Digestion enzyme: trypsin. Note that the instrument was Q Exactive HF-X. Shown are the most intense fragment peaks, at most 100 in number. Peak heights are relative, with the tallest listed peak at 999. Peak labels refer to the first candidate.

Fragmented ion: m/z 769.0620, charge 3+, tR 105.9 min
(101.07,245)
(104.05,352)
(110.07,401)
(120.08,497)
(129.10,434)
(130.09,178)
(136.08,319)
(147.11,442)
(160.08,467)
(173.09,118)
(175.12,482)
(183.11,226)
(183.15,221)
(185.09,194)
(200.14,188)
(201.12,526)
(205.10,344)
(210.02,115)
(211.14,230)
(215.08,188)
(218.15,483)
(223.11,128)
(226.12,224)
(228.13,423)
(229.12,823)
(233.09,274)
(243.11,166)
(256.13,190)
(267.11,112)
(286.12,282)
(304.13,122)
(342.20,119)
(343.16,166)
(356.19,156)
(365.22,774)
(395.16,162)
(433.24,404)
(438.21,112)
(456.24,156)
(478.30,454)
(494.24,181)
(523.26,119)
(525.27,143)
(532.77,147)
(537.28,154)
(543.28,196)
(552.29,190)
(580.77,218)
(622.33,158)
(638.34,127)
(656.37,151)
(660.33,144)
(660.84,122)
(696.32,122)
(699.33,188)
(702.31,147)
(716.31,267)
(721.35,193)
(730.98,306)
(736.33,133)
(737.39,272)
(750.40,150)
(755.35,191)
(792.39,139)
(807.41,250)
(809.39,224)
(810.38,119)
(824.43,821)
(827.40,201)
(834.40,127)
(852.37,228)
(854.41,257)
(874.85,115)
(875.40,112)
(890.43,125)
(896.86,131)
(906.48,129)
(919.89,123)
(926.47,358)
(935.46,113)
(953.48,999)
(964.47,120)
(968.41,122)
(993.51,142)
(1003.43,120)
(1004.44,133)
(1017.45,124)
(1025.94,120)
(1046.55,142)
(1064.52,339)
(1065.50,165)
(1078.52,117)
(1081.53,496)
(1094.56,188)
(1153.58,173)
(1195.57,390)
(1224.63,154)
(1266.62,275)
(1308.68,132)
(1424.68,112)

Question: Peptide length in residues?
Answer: 22 residues long.

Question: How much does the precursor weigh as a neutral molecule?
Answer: Neutral mass: 2304.164 Da; formula: (m/z − 1.00728) × 3.

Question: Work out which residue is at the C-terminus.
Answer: It is phenylalanine (F).

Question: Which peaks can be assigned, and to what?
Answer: 101.07 = imm(Q); 104.05 = imm(M); 110.07 = imm(H); 120.08 = imm(F); 205.10 = a2; 215.08 = b2-18; 223.11 = y2; 228.13 = internal-GGI; 233.09 = b2; 286.12 = b3-18; 304.13 = b3; 395.16 = internal-QEH; 433.24 = y4; 532.77 = b10-17(2+); 699.33 = y6; 755.35 = b7; 809.39 = y7-18; 810.38 = y7-17; 827.40 = y7; 854.41 = b8; 926.47 = y8; 935.46 = b9-18; 953.48 = b9; 1064.52 = b10-17; 1081.53 = b10; 1153.58 = y11; 1224.63 = y12; 1266.62 = b13

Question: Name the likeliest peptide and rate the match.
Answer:
#1 MTAISNHVVQAGGIVQEHPLGF 99%

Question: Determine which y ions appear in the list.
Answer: y2, y4, y6, y7, y8, y11 and y12.